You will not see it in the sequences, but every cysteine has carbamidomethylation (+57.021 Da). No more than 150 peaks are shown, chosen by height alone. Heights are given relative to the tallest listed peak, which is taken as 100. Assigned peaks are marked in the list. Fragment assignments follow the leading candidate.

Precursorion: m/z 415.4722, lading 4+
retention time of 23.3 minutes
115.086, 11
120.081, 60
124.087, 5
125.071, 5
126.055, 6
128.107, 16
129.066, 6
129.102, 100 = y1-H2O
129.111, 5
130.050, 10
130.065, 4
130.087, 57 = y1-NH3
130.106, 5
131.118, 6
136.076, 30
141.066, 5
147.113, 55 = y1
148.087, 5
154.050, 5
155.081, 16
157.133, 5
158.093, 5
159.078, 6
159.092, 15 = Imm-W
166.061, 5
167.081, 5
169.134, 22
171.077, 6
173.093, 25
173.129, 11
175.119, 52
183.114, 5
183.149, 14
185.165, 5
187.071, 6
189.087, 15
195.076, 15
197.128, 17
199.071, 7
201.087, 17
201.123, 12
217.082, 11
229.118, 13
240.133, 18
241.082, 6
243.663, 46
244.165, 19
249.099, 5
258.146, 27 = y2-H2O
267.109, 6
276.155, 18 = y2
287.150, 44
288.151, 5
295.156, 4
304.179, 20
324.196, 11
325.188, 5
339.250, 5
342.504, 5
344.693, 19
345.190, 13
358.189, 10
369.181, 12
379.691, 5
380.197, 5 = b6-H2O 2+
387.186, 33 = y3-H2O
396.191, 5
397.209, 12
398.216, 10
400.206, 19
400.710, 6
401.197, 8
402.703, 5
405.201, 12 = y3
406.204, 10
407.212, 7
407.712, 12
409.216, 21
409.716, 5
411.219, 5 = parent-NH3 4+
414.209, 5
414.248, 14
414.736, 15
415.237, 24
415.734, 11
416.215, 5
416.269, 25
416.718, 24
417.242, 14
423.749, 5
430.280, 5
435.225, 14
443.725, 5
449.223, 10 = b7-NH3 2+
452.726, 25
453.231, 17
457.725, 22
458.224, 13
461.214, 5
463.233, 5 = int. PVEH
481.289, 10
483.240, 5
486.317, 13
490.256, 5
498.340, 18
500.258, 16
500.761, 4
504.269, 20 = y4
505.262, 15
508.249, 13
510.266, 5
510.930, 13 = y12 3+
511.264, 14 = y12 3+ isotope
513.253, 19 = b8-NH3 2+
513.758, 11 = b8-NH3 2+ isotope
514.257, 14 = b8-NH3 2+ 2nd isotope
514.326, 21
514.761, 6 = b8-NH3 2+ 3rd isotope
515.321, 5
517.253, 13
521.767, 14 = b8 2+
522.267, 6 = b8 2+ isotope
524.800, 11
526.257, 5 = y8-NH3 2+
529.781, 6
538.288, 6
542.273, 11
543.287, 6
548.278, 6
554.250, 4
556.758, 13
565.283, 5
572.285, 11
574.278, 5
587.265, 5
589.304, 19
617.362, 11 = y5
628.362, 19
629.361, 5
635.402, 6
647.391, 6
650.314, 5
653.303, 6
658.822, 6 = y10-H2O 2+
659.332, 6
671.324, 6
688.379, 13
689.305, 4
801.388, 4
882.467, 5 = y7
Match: KPVEHWHQLVEEK (confidence 99%)
PTMs: none
Error: +1.2 ppm
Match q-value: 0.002
Stretches of unproven order: P2-W6, H7-Q8

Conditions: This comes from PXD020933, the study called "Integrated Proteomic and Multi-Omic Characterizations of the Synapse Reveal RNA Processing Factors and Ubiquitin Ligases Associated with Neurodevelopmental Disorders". The study covers Homo sapiens and Mus musculus. PSD fractionation (sucrose/Triton/deoxycholate) or antibody immunoprecipitation from cortex lysate; SDS-PAGE, gel slices trypsin-digested, peptides extracted, stage-tip desalting; nanoLC (EASY-nLC1200) on Q Exactive Plus Orbitrap. Sample conditions: strain: hiPSC-derived induced neurons; material: induced neurons; time: 3 weeks; extract: postsynaptic density fraction. Enzyme: trypsin. Fragmentation type: HCD.